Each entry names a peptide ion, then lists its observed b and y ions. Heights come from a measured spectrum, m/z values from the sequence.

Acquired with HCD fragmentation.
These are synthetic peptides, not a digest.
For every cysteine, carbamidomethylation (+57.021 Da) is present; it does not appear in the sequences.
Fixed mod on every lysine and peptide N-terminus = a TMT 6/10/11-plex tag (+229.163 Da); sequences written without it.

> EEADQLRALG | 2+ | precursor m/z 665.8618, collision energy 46
> 189.123 5 (y2+)
> 359.213 23 (b1+)
> 416.262 6 (y4+)
> 488.255 38 (b2+)
> 529.346 6 (y5+)
> 559.292 25 (b3+)
> 657.404 36 (y6+)
> 674.319 100 (b4+)
> 772.431 3 (y7+)
> 802.378 33 (b5+)
> 843.468 6 (y8+)
> 915.462 11 (b6+)
> 972.511 5 (y9+)

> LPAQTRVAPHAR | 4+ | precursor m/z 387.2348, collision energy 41
> 175.119 49 (y1+)
> 192.111 4 (y3++)
> 240.638 4 (y4++)
> 246.156 38 (y2+)
> 343.254 100 (b1+)
> 383.215 24 (y3+)
> 440.307 2 (b2+)
> 448.779 42 (b6++)
> 454.265 3 (y8++)
> 480.268 19 (y4+)
> 498.314 11 (b7++)
> 511.344 12 (b3+)
> 518.294 4 (y9++)
> 533.832 7 (b8++)
> 551.305 10 (y5+)
> 553.812 7 (y10++)
> 602.339 3 (y11++)
> 639.403 7 (b4+)
> 650.373 8 (y6+)
> 740.450 3 (b5+)

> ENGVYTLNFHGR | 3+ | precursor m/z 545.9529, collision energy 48
> 175.119 29 (y1+)
> 185.103 5 (y3++)
> 232.140 17 (y2+)
> 258.638 2 (y4++)
> 359.213 24 (b1+)
> 369.199 14 (y3+)
> 473.256 38 (b2+)
> 516.268 13 (y4+)
> 530.277 100 (b3+)
> 629.346 45 (b4+)
> 630.311 18 (y5+)
> 743.395 7 (y6+)
> 792.409 11 (b5+)
> 844.442 5 (y7+)
> 893.457 2 (b6+)
> 1007.506 2 (y8+)

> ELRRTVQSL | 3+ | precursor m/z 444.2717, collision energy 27
> 132.102 14 (y1+)
> 219.134 17 (y2+)
> 314.703 4 (b3++)
> 347.193 2 (y3+)
> 359.213 52 (b1+)
> 392.753 5 (b4++)
> 430.259 24 (y7++)
> 486.801 100 (y8++)
> 492.811 10 (b6++)
> 556.841 5 (b7++)
> 600.357 3 (b8++)
> 703.410 1 (y6+)

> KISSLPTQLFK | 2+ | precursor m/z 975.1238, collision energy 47
> 376.276 41 (y1+)
> 494.334 12 (b5++)
> 523.344 28 (y2+)
> 587.428 100 (b1+)
> 593.384 4 (b7++)
> 636.428 12 (y3+)
> 700.512 21 (b2+)
> 764.487 4 (y4+)
> 787.544 25 (b3+)
> 865.534 2 (y5+)
> 874.576 31 (b4+)
> 962.587 10 (y6+)
> 987.660 12 (b5+)

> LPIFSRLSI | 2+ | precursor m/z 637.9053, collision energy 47
> 132.102 8 (y1+)
> 219.134 15 (y2+)
> 332.218 2 (y3+)
> 343.254 100 (b1+)
> 440.307 18 (b2+)
> 472.300 9 (b6++)
> 488.319 4 (y4+)
> 553.391 52 (b3+)
> 572.358 4 (b8++)
> 575.351 8 (y5+)
> 700.460 18 (b4+)
> 722.420 16 (y6+)
> 787.492 8 (b5+)
> 835.504 8 (y7+)
> 932.556 44 (y8+)

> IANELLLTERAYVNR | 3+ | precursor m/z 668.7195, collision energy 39
> 175.119 74 (y1+)
> 289.162 7 (y2+)
> 343.254 33 (b1+)
> 388.230 7 (y3+)
> 389.720 26 (y6++)
> 414.291 15 (b2+)
> 454.241 4 (y7++)
> 528.334 26 (b3+)
> 551.294 11 (y4+)
> 561.307 4 (y9++)
> 617.849 26 (y10++)
> 622.331 26 (y5+)
> 657.377 100 (b4+)
> 674.391 30 (y11++)
> 691.914 11 (b10++)
> 727.432 7 (b11++)
> 770.461 56 (b5+)
> 778.432 4 (y6+)
> 795.934 11 (y13++)
> 808.964 15 (b12++)
> 831.452 30 (y14++)
> 858.498 7 (b13++)
> 883.545 30 (b6+)
> 915.520 22 (b14++)
> 996.629 4 (b7+)

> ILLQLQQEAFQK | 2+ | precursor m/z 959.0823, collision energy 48
> 343.254 100 (b1+)
> 376.276 23 (y1+)
> 456.338 67 (b2+)
> 504.334 11 (y2+)
> 569.422 26 (b3+)
> 651.403 6 (y3+)
> 697.481 20 (b4+)
> 722.440 5 (y4+)
> 810.565 5 (b5+)
> 851.482 2 (y5+)
> 938.624 2 (b6+)

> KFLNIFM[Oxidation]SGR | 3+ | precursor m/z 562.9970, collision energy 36
> 175.119 25 (y1+)
> 232.140 12 (y2+)
> 294.218 28 (b1++)
> 319.172 10 (y3+)
> 367.752 37 (b2++)
> 424.294 39 (b3++)
> 481.315 100 (b4++)
> 537.857 74 (b5++)
> 587.428 6 (b1+)
> 611.392 48 (b6++)
> 613.276 9 (y5+)
> 684.909 6 (b7++)
> 756.936 5 (b9++)
> 840.403 10 (y7+)
> 953.487 3 (y8+)
> 961.624 9 (b4+)
> 1074.708 4 (b5+)

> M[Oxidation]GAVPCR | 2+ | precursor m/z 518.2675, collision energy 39
> 175.119 100 (y1+)
> 335.150 2 (y2+)
> 377.206 9 (b1+)
> 432.202 38 (y3+)
> 434.227 5 (b2+)
> 505.264 29 (b3+)
> 531.271 8 (y4+)
> 602.308 14 (y5+)
> 604.333 45 (b4+)
> 659.329 79 (y6+)
> 861.416 4 (b6+)